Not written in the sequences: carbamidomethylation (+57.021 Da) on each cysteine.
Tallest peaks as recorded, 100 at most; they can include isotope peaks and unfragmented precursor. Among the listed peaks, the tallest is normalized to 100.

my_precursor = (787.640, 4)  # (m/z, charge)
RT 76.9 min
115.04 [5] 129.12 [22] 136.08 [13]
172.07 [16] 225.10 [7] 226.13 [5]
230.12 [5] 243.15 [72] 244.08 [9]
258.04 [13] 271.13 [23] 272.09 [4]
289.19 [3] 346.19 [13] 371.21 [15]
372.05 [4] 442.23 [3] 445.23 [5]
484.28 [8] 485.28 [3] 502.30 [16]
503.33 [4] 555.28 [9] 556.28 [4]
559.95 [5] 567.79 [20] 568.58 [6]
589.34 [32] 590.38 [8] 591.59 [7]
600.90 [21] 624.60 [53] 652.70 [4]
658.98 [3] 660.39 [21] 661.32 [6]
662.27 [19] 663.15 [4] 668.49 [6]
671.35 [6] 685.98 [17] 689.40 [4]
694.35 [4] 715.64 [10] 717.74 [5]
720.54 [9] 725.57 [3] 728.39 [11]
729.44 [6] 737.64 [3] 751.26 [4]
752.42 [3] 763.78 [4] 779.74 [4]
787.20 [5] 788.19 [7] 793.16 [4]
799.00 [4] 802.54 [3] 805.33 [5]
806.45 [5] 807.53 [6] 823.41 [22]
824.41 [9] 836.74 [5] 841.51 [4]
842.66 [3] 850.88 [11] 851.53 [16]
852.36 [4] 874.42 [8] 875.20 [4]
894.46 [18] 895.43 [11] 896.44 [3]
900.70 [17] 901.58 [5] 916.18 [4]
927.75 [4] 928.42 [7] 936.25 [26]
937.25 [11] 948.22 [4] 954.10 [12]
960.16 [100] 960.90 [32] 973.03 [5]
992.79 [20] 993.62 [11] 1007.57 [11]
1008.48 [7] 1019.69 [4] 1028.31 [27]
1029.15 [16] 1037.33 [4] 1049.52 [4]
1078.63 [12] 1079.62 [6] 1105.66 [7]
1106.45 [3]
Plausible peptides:
1) GGGVPCLIAIHQDASGNAHDVALAYASGVGGGR (99%)
Modified residues: only the fixed ones | Monoisotopic mass: 3146.5316 Da | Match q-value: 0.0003 | Observed mass: 3146.531 Da | Residues the ladder does not order: P5-I10, H11-A18, D20-V21, G31-R33
Peak identities:
b2: 115.04
imm Y: 136.08
b3: 172.07
a4: 243.15
b4: 271.13
y3: 289.19
y4: 346.19
y5: 445.23
y6-H2O: 484.28
y6: 502.30
y6 isotope: 503.33
y7: 589.34
y7 isotope: 590.38
y8: 660.39
y8 isotope: 661.32
y15++: 715.64
y9: 823.41
b18-H2O++: 850.88
y10: 894.46
y10 isotope: 895.43
b19++: 928.42
y29+++: 960.16
y11: 1007.57
y11 isotope: 1008.48
y12: 1078.63
y12 isotope: 1079.62
y23++: 1105.66

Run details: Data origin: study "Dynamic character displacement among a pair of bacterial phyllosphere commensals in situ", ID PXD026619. Species in the dataset: Rhizobium sp. Leaf68 and Sphingomonas sp. Leaf257. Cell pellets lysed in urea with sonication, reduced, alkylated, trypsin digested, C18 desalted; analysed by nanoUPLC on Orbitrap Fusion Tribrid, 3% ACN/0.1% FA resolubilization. The proteins had been digested by trypsin. Instrument: Orbitrap Fusion, HCD. Fragment masses are of low resolution, good to about 0.5 m/z.